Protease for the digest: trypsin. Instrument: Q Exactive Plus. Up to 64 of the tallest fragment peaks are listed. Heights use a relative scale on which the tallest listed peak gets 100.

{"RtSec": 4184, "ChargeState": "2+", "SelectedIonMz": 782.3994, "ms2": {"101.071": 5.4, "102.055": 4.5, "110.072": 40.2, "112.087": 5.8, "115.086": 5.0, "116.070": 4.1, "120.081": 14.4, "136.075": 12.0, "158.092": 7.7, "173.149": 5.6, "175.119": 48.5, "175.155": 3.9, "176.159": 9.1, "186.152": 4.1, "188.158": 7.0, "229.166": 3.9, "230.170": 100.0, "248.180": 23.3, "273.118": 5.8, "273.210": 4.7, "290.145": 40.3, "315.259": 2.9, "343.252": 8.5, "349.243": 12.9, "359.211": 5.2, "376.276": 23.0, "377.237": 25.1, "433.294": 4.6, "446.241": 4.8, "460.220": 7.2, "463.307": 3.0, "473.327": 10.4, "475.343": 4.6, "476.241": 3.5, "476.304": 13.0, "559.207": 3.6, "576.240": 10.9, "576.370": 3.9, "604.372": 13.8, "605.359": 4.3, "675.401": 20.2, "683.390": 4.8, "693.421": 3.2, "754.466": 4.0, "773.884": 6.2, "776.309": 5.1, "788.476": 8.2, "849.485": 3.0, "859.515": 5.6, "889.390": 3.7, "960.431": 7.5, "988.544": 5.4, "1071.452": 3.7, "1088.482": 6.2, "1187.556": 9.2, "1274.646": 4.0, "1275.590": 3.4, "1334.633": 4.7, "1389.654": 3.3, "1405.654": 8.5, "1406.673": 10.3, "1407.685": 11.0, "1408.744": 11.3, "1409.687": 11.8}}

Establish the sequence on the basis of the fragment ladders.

The 2+ precursor ion, m/z 782.3994, has neutral mass 1562.784 Da.

y series | from C-terminus | start H2O + H+ (19.018):
y1 175.119: +156.101 = R
y2 290.145: +115.026 = D
y ion 576.240: +286.095 = an unread stretch
y ion 776.309: +200.069 = tentatively A + E, order unknown
y ion 889.390: +113.081 = L/I
y ion 960.431: +71.041 = A
y ion 1088.482: +128.051 = Q
y ion 1187.556: +99.074 = V
Final y -> MH+: 376.24 = F with the terminal +229.16

The b series goes from the N-terminus, and its starting value is a proton (1.007):
b1 377.237: +376.230 = F with the terminal +229.16
b2 476.304: +99.067 = V
b3 604.372: +128.068 = Q
b4 675.401: +71.029 = A
b5 788.476: +113.075 = L/I
b6 859.515: +71.039 = A
b7 988.544: +129.029 = E
b ion 1274.646: +286.102 = an unread stretch
b ion 1389.654: +115.008 = D
From the last b ion to the whole peptide (MH+, less water): 156.13 = R

Putting the steps together: (+229.16)-FVQALAE[286.102]DR. This is not a full sequence. L = Leu or Ile.

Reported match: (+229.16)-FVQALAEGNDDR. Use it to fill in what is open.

The gap of 286.102 is GND, calculated 286.091.
Total: 1562.789 Da calculated, 1562.784 Da from the precursor.

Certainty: confident, 99%
Ion assignments:
ion	m/z
y1	175.119
y2	290.145
y5	576.240
y7	776.309
y8	889.390
y9	960.431
y10	1088.482
y11	1187.556
b1	377.237
b2	476.304
b3	604.372
b4	675.401
b5	788.476
b6	859.515
b7	988.544
b10	1274.646
b11	1389.654
y1-NH3	158.092
y2-NH3	273.118
y5-NH3	559.207
y10-NH3	1071.452
a1	349.243
a3	576.370
prec-NH3(2+)	773.884
imm. Q	101.071
imm. E	102.055
imm. R-NH3	112.087
imm. F	120.081
tag ion	230.170